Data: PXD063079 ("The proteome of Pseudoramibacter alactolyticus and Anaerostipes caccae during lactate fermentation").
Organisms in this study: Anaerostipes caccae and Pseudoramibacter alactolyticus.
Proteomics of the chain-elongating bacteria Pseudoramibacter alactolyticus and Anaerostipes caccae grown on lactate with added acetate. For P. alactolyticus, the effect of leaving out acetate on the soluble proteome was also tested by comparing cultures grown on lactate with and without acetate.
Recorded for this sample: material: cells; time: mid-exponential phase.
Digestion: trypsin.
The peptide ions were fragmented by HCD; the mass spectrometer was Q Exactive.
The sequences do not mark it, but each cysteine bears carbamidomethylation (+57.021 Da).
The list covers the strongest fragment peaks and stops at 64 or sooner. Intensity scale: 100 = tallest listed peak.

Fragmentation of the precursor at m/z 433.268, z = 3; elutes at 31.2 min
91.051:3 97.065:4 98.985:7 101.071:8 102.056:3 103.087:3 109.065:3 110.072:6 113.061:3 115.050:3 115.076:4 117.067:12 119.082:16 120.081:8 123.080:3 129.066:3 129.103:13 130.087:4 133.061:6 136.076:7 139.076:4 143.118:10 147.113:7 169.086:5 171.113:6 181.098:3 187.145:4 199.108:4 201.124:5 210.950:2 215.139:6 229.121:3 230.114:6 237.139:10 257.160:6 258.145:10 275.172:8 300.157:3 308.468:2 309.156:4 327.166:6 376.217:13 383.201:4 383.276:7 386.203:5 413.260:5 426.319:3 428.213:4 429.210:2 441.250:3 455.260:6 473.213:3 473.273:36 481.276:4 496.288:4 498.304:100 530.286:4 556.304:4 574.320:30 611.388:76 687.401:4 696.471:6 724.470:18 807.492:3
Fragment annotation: imm Q = 101.071; y1-H2O = 129.103; y1-NH3 = 130.087; y1 = 147.113; internal TP-CO = 171.113; internal TP-H2O = 181.098; internal IT-CO = 187.145; internal TP = 199.108; internal IT = 215.139; internal TQ = 230.114; y4++ = 237.139; y2-H2O = 257.160; y2-NH3 = 258.145; y2 = 275.172; internal TPT = 300.157; internal PTQ-H2O = 309.156; internal PTQ = 327.166; y3 = 376.217; b3 = 383.276; b7++ = 413.260; internal TPTQ = 428.213; y4-H2O = 455.260; y4 = 473.273; b4-NH3 = 481.276; b4 = 498.304; y5-H2O = 556.304; y5 = 574.320; b5 = 611.388; y6 = 687.401; b6 = 724.470
Sequence: RLIDIITPTQK
Certainty: secure, 99%
Mods: none
Calculated mass: 1296.7765 Da
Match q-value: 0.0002
Source protein: Small ribosomal subunit protein uS10 (rpsJ, B0MGT6)
Protein positions: 67-77
Species: Anaerostipes caccae
Precursor neutral mass: 1296.782 Da
Residues the ladder does not order: R1-I3